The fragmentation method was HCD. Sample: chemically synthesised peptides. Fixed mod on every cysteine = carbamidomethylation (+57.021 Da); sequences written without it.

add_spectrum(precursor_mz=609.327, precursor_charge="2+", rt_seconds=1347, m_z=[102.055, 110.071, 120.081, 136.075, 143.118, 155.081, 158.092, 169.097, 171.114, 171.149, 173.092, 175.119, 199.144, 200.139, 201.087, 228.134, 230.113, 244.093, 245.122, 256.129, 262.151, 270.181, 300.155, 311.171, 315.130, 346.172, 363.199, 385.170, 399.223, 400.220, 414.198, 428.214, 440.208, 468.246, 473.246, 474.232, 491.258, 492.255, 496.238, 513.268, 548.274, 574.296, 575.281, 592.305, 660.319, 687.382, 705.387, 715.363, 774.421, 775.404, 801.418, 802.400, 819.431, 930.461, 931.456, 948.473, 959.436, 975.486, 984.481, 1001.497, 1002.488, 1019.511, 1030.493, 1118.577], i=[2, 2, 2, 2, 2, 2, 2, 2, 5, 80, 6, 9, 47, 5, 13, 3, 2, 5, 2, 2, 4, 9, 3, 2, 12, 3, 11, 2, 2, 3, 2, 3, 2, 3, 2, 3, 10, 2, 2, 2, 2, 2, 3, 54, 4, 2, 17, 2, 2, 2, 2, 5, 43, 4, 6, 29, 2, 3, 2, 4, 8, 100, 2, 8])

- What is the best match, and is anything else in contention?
  VVAENITQTSR - 99%

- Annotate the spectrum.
  - E immonium, 102.06
- internal VA-CO, 143.12
- y1-NH3, 158.09
- internal VA, 171.11
- a2, 171.15
- internal AE-CO, 173.09
- y1, 175.12
- b2, 199.14
- internal NI-CO, 200.14
- internal AE, 201.09
- internal NI, 228.13
- internal TQ, 230.11
- internal EN, 244.09
- y2-NH3, 245.12
- y2, 262.15
- b3, 270.18
- internal VAE, 300.16
- internal AEN, 315.13
- y3-NH3, 346.17
- y3, 363.20
- b4, 399.22
- internal VAEN, 414.20
- internal AENI, 428.21
- y4-H2O, 473.25
- y4-NH3, 474.23
- y4, 491.26
- b5-NH3, 496.24
- b5, 513.27
- y5-H2O, 574.30
- y5-NH3, 575.28
- y5, 592.31
- y6-H2O, 687.38
- y6, 705.39
- y7-H2O, 801.42
- y7-NH3, 802.40
- y7, 819.43
- y8-H2O, 930.46
- y8-NH3, 931.46
- y8, 948.47
- y9-H2O, 1001.50
- y9-NH3, 1002.49
- y9, 1019.51
- y10, 1118.58